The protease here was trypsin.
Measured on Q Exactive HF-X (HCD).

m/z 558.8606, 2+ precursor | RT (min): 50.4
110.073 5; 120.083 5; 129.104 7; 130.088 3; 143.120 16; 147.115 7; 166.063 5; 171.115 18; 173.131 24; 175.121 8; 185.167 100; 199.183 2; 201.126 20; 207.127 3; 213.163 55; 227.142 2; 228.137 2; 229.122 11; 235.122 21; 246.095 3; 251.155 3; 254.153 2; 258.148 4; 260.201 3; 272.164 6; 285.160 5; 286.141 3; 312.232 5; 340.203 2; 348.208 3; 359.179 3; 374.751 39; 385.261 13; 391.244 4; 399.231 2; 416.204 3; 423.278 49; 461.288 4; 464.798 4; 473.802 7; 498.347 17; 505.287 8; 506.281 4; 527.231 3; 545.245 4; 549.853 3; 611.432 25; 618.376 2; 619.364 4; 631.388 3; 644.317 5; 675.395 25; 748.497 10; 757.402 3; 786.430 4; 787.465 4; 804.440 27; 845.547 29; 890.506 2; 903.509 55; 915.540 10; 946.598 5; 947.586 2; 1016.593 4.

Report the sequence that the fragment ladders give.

Precursor m/z 558.8606, charge 2+, neutral mass 1115.707 Da.

The y-ion series, read from the C-terminus, with a start of 19.018 (water plus a proton):
y1 175.121: +156.103 = R
y3 385.261: +210.140 = possibly L/I + P (order not shown)
y4 498.347: +113.086 = L/I
y5 611.432: +113.085 = L/I
y6 748.497: +137.065 = H
y7 845.547: +97.050 = P
y8 946.598: +101.051 = T
Going from the last y ion to the whole peptide (MH+): 170.12 = possibly A + V, or G + L/I (order not shown)

From a start of one proton (1.007), the b ions read from the N-terminal end:
b2 171.115: +170.108 = possibly A + V, or G + L/I (order not shown)
b3 272.164: +101.049 = T
b5 506.281: +234.117 = possibly A + Y, or F + S, or H + P (order not shown)
b6 619.364: +113.083 = L/I

From these steps alone: {170.108}TPHLL{210.140}R. I and L are not distinguished.

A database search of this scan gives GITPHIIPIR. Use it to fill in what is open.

170.108: GI, 170.106 by calculation
210.140: PI, 210.137 by calculation
The peptide's calculated mass is 1115.682 Da.

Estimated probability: 90%
Matched peaks:
imm. H	110.073
a2+	143.120
b2+	171.115
y1+	175.121
b3-H2O+	254.153
b3+	272.164
internal PHI	348.208
y6++	374.751
y3+	385.261
y7++	423.278
y8-H2O++	464.798
y8++	473.802
y4+	498.347
b5+	506.281
precursor-H2O++	549.853
y5+	611.432
b6+	619.364
y6+	748.497
y7+	845.547
y8+	946.598